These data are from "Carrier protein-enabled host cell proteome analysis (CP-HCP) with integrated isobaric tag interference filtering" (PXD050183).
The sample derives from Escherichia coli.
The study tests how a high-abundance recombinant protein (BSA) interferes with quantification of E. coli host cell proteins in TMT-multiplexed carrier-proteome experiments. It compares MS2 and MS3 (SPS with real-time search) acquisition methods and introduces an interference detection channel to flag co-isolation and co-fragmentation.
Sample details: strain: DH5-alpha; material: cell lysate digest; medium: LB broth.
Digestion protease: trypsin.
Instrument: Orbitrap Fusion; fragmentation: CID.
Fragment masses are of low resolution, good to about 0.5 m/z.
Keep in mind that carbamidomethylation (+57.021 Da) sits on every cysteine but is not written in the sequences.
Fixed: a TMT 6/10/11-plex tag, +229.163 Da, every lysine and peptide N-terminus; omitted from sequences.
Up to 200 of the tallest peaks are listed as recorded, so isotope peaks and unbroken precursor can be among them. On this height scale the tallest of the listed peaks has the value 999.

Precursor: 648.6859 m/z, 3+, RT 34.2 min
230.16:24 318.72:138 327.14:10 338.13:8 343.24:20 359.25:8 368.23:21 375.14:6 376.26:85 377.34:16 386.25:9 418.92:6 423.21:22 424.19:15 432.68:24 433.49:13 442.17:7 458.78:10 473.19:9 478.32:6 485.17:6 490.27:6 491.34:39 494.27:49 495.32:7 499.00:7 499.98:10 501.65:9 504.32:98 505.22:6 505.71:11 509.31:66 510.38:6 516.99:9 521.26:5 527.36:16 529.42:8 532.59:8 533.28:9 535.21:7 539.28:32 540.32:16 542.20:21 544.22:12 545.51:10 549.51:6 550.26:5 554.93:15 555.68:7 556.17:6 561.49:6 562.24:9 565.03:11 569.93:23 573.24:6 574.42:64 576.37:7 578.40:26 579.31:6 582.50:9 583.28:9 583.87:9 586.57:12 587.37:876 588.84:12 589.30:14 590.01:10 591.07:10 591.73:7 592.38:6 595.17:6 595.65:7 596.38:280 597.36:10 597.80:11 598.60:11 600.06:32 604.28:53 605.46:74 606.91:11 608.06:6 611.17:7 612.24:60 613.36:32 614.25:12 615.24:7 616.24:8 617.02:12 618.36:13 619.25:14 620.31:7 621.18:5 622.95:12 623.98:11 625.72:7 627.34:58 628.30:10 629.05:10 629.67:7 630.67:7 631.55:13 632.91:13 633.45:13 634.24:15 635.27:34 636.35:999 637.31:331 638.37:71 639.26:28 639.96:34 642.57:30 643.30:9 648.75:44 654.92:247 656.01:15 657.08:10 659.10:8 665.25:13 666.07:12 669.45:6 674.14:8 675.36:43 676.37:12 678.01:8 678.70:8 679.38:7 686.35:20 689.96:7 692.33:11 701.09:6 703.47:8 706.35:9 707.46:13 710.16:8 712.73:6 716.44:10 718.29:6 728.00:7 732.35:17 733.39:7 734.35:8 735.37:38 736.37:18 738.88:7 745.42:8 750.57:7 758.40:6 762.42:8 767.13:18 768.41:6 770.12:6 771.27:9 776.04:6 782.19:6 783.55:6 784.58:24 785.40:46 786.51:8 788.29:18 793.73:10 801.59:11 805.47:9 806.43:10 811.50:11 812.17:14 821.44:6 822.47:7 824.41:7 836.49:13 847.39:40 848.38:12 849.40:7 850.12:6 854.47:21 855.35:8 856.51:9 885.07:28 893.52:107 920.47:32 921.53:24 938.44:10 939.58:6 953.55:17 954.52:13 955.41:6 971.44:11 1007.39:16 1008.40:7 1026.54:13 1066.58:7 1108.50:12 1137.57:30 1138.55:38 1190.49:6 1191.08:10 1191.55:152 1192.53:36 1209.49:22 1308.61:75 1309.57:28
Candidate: GVFAAGDCTTVPYK
P(correct): 99%
Modifications: only the fixed ones
Calculated monoisotopic mass: 1943.0228 Da
Intensity explained: 46%
Bonds covered: 8 of 13
Protein match: Alkyl hydroperoxide reductase subunit F (ahpF, P35340)
Position in protein: 482-495
Protein's organism: Escherichia coli
Fragment ions: 318.72 y3 2+, 376.26 y1, 377.34 y1 isotope, 504.32 b8 2+, 539.28 y2, 596.38 b10-H2O 2+, 604.28 b4, 605.46 b10 2+, 635.27 y9 2+, 636.35 y3, 637.31 y3 isotope, 654.92 b11 2+, 675.36 b5, 676.37 b5 isotope, 735.37 y4, 736.37 y4 isotope, 847.39 b7, 848.38 b7 isotope, 920.47 y6-NH3, 1191.55 b10-H2O, 1192.53 b10-H2O isotope, 1209.49 b10, 1308.61 b11, 1309.57 b11 isotope